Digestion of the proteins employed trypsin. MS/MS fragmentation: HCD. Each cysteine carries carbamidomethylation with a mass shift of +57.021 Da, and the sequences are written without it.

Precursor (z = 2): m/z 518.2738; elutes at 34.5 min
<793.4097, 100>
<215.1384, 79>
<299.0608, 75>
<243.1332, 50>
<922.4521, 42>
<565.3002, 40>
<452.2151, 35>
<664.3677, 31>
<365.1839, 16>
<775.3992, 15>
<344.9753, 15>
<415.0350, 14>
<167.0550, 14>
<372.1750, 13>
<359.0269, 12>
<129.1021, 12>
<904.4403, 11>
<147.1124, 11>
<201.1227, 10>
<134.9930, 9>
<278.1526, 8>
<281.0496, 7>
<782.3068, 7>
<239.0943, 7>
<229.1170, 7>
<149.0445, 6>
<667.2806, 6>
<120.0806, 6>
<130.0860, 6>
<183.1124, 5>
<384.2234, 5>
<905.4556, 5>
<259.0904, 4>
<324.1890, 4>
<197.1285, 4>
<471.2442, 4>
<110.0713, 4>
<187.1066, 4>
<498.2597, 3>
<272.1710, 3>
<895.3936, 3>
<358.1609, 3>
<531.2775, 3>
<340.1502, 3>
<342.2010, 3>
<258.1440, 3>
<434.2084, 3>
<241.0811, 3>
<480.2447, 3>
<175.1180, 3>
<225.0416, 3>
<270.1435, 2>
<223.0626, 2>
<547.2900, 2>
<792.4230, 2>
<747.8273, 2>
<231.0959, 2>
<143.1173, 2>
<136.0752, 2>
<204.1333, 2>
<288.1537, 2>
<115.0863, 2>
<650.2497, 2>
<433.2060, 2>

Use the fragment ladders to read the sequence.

The precursor's neutral mass is 1034.533 Da, given m/z 518.2738 and charge 2+.

Series: y; read from: C-terminus; start: water plus a proton (19.018):
y1 147.1124: +128.0946 = K
y2 278.1526: +131.0402 = M
y3 365.1839: +87.0313 = S
y4 452.2151: +87.0312 = S
y5 565.3002: +113.0851 = L/I
y6 664.3677: +99.0675 = V
y7 793.4097: +129.0420 = a mass that would fit E
y8 922.4521: +129.0424 = E
Between the last y ion and the whole peptide (MH+): 113.09 = L/I

b ladder, read from the N-terminal end, beginning with a proton (1.007):
b2 243.1332: +242.1259 = a mass that would fit E + L/I, or K + N
b3 372.1750: +129.0418 = a mass that would fit E
b4 471.2442: +99.0692 = V

What the steps support is LE[129.0418]VLSSMK; they leave the rest open. Each L may be isoleucine.

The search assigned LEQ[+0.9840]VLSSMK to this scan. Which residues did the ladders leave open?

The gap of 129.0418 is Q[+0.9840], calculated 129.043.
Its calculated mass is 1034.532 Da, and the precursor gives 1034.533.

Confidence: 99%
Fragment assignments: y1-18 at 129.1021, y1-17 at 130.0860, y1 at 147.1124, int LS-18 at 183.1124, int LS at 201.1227, a2 at 215.1384, int Q[+0.9840]V at 229.1170, int EQ[+0.9840]-28 at 231.0959, int EQ[+0.9840]-18 at 241.0811, b2 at 243.1332, int EQ[+0.9840] at 259.0904, int LSS-18 at 270.1435, y2 at 278.1526, int LSS at 288.1537, int EQ[+0.9840]V-18 at 340.1502, int Q[+0.9840]VL at 342.2010, int EQ[+0.9840]V at 358.1609, y3 at 365.1839, b3 at 372.1750, y4-18 at 434.2084, y4 at 452.2151, b4 at 471.2442, y5-18 at 547.2900, y5 at 565.3002, y6 at 664.3677, y7-18 at 775.3992, y7 at 793.4097, y8-18 at 904.4403, y8 at 922.4521